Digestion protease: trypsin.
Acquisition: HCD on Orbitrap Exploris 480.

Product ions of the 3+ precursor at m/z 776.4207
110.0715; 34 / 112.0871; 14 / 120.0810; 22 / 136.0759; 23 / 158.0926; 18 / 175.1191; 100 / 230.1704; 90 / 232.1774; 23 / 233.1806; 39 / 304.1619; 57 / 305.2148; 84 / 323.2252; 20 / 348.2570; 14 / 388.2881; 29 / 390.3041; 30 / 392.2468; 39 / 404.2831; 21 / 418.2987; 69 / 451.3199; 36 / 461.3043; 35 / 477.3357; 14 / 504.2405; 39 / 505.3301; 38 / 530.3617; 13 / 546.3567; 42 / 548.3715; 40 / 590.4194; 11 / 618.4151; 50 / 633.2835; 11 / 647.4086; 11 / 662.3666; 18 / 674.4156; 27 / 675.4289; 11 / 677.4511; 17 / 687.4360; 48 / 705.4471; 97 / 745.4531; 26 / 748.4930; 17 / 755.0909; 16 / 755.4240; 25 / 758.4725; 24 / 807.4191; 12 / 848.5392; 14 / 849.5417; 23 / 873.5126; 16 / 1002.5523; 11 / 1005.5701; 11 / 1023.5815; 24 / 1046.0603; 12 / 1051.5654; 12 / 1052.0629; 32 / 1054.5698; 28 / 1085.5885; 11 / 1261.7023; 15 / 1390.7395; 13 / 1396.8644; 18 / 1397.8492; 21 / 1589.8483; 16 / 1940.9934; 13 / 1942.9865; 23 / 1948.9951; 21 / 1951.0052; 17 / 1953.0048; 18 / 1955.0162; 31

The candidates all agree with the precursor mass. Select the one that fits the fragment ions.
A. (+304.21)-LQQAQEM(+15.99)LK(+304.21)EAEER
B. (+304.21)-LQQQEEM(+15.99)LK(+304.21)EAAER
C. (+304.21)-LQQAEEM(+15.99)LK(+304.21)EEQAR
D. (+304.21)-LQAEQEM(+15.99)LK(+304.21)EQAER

The answer is A. The b and y ion matches total 10 for A, 5 for B, 5 for C and 4 for D.

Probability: 99%
Matched peaks: 112.0871 (imm. R-NH3) | 158.0926 (y_1-NH3) | 175.1191 (y_1) | 304.1619 (y_2) | 305.2148 (whole tag) | 390.3041 (a_1) | 418.2987 (b_1) | 504.2405 (y_4) | 546.3567 (b_2) | 633.2835 (y_5) | 674.4156 (b_3) | 745.4531 (b_4) | 755.0909 (precursor-CH4SO(3+)) | 755.4240 (precursor-CH4SO(3+) 13C) | 873.5126 (b_5) | 1002.5523 (b_6) | 1085.5885 (b_7-CH4SO) | 1261.7023 (y_8-CH4SO) | 1589.8483 (y_11-CH4SO)